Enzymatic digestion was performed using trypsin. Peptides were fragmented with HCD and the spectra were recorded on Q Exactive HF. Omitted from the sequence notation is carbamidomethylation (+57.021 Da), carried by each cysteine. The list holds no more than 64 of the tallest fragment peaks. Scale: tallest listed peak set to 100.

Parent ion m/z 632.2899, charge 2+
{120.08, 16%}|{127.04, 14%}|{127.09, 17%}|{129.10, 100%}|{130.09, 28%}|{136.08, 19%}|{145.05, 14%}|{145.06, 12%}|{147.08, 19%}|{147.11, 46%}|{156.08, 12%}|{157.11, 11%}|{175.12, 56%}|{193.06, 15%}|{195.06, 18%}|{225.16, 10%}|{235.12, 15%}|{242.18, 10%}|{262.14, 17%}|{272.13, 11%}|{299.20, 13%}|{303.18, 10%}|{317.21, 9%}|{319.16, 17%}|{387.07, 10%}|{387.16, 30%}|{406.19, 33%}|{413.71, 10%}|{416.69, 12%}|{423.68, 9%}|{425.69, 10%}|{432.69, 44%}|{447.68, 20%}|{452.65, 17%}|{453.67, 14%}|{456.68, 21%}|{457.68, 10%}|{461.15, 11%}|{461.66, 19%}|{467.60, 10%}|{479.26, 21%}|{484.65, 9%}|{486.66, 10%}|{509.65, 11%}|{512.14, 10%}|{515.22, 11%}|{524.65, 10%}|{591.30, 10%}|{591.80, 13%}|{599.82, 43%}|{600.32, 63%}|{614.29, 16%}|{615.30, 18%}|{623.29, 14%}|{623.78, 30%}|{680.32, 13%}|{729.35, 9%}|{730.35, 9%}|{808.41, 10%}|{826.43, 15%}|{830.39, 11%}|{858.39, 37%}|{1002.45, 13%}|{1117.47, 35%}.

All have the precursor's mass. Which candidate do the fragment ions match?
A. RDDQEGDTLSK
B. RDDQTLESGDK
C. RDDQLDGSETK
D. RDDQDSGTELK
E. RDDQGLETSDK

B
Counting the matched b and y ions gives 5 for A, 11 for B, 5 for C, 5 for D and 7 for E.

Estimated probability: 99%
Assigned peaks: 129.10 (y1-H2O+) | 130.09 (y1-NH3+) | 147.11 (y1+) | 262.14 (y2+) | 272.13 (b2+) | 319.16 (y3+) | 387.16 (b3+) | 406.19 (y4+) | 515.22 (b4+) | 623.29 (precursor-H2O++) | 623.78 (precursor-NH3++) | 729.35 (b6+) | 830.39 (a7+) | 858.39 (b7+) | 1002.45 (b9+) | 1117.47 (b10+)